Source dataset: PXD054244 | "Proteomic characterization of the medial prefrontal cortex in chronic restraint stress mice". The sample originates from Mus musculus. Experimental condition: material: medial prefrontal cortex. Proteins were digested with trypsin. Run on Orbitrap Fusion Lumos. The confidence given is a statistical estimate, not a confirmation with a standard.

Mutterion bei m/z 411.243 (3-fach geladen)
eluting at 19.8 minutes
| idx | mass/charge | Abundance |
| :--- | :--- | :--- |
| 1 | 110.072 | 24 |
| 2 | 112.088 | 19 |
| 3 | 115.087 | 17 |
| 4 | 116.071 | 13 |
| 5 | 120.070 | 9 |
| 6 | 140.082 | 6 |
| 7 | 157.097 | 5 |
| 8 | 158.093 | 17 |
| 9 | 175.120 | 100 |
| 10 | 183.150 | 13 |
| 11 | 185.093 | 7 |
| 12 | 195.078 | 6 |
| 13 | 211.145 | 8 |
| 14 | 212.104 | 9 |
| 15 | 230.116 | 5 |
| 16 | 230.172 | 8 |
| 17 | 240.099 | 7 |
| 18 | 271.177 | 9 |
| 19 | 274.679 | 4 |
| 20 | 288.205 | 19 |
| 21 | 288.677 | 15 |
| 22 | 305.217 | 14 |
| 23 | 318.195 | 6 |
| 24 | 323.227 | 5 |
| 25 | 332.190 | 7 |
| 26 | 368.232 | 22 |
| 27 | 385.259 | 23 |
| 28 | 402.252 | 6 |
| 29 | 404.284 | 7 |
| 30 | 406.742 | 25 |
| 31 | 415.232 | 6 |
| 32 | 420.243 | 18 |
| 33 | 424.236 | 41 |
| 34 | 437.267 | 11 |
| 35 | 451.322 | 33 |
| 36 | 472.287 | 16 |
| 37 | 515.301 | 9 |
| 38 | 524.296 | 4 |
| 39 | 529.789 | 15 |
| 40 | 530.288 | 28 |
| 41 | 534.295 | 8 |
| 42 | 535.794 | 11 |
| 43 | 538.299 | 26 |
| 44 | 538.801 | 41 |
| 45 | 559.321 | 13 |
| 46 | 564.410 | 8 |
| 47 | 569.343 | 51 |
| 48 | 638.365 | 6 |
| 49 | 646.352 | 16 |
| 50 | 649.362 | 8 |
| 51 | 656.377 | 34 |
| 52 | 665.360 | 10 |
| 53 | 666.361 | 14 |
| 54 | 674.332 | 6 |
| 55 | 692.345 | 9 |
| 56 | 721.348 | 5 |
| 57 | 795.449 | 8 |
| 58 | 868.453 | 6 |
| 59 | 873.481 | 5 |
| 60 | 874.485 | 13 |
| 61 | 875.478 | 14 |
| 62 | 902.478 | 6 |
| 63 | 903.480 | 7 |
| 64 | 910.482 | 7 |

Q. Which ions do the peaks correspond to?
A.
112.088 imm R-NH3
157.097 internal SP-CO
158.093 y1-NH3
175.120 y1
183.150 internal PL-CO
185.093 internal SP
211.145 internal PL
271.177 y2-NH3
288.205 y2
288.677 b2^2
305.217 intact tag
332.190 b3^2
368.232 y3-NH3
385.259 y3
406.742 y7^2
415.232 b5-H2O^2
420.243 b1
424.236 b5^2
472.287 y4
559.321 b2-NH3
569.343 y5
638.365 y6-H2O
646.352 b3-NH3
656.377 y6
795.449 y7-NH3

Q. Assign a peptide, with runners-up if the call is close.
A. [+304.2071]-DRSPSPLR
Confidence: 99%